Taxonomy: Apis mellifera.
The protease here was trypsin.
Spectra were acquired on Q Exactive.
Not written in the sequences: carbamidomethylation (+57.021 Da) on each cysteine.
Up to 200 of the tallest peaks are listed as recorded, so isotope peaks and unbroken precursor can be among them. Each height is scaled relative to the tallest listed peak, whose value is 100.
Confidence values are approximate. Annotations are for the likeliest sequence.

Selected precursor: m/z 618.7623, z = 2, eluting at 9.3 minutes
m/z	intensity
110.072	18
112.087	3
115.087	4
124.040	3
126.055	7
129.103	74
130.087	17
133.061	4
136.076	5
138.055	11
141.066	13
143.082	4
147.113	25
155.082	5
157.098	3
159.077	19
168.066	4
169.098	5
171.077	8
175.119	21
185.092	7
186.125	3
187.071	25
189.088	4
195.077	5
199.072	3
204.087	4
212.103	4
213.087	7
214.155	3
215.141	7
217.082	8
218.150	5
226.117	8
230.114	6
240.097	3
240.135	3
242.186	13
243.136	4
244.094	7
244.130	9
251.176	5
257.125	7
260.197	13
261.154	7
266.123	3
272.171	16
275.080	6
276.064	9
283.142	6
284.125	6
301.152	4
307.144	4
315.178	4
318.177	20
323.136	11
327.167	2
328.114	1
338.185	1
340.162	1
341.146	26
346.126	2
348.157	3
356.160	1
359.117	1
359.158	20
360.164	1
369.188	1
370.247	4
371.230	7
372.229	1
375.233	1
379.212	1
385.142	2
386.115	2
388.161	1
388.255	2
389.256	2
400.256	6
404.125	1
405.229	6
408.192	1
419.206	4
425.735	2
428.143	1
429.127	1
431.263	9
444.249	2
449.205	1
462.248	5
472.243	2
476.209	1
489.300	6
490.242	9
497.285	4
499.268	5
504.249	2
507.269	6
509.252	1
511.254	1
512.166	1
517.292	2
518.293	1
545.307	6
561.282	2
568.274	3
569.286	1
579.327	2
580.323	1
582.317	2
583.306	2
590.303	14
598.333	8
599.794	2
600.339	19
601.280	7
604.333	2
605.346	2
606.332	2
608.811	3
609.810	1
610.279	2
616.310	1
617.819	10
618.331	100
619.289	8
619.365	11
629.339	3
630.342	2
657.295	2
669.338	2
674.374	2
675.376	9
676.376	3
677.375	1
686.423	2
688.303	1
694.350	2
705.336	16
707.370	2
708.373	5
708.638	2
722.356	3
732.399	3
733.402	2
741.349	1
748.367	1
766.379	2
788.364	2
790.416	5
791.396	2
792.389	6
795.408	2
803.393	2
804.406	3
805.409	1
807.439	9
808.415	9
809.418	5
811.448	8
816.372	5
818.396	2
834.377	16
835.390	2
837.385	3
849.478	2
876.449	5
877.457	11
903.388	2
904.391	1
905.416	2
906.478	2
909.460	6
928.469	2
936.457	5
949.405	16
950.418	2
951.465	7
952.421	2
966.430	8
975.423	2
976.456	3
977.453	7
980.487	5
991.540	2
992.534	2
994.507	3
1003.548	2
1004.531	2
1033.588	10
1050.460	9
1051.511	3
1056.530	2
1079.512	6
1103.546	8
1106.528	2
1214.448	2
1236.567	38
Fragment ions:
ion	m/z
y1 +K	147.11
y2 +N	261.15
y3 +G	318.18
y4 +I	431.26
y5 +N	545.31
y6 +C	705.34
y7 +E	834.38
y8 +D	949.41
y9 +T	1050.46
b2 +GE	187.07
y1-H2O	129.10
y1-NH3	130.09
y2-NH3	244.13
y3-NH3	301.15
y6-NH3	688.30
y7-H2O	816.37
a2	159.08
int(ETD-H2O)	328.11
int(ETD)	346.13
int(ECN-H2O)	386.12
int(ECN)	404.13
Proposed peptides: {"GETDECNIGNK": "99%"}
Modifications: only the fixed ones
Molecular formula: C47H77N15O22S
Precursor error: +1.0 ppm
Matched intensity: 23%
Bonds covered: 9 of 10
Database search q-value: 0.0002
Protein match: Odorant binding protein 2 precursor (Obp2, A0A8U0WQ64)
Residues: 121-131